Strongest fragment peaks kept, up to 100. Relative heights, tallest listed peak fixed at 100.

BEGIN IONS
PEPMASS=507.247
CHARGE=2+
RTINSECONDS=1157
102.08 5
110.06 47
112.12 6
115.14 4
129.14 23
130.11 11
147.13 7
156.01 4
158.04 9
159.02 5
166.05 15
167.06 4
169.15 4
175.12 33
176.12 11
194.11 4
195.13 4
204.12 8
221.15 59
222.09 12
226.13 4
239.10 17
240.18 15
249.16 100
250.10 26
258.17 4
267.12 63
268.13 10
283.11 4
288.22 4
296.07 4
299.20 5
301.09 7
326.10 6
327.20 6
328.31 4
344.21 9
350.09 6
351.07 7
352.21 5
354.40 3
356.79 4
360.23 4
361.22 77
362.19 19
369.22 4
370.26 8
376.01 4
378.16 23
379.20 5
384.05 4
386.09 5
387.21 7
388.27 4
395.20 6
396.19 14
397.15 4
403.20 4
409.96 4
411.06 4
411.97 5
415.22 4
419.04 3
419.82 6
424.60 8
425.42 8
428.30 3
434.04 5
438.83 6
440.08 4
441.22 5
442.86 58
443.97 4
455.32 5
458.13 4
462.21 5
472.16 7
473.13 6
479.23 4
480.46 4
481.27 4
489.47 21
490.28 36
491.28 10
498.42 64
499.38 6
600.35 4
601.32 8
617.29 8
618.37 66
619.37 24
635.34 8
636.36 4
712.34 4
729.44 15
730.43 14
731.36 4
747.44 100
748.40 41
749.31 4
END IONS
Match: EHEKEWR
Match confidence: 99%
Formula: C44H64N14O14
Calculated mass: 1012.4726 Da
Intensity explained: 62%
Cleavages seen: 6 of 6
Protein match: Prokaryotic-type class I peptide chain release factors domain-containing protein (Tb10.70.7440, Q38CG3)
Protein positions: 258-264
Residues whose order the peaks leave open: none
Fragment annotation: a1 = 102.08 | immonium H = 110.06 | y1-NH3 = 158.04 | y1 = 175.12 | a2 = 239.10 | b2-H2O = 249.16 | b2 = 267.12 | y2-NH3 = 344.21 | y2 = 361.22 | y2 iso1 = 362.19 | b3-H2O = 378.16 | b3-H2O iso1 = 379.20 | b3 = 396.19 | b3 iso1 = 397.15 | y6++ = 442.86 | y3 = 490.28 | y3 iso1 = 491.28 | parent-H2O++ = 498.42 | y4-H2O = 600.35 | y4-NH3 = 601.32 | y4 = 618.37 | y4 iso1 = 619.37 | b5-H2O = 635.34 | y5-H2O = 729.44 | y5 = 747.44 | y5 iso1 = 748.40

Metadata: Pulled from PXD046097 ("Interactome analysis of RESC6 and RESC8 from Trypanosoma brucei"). The origin of the sample is Trypanosoma brucei. Conditions of this sample: strain: procyclic form 29-13; material: mitochondrial extract; extract: streptavidin pulldown of biotinylated proteins; genotype: RESC6-TurboID, RESC14 RNAi. Enzymatic digestion was performed using trypsin. Fragmentation by HCD; spectra measured on Orbitrap Fusion Lumos. Fragment masses are of low resolution, good to about 0.5 m/z.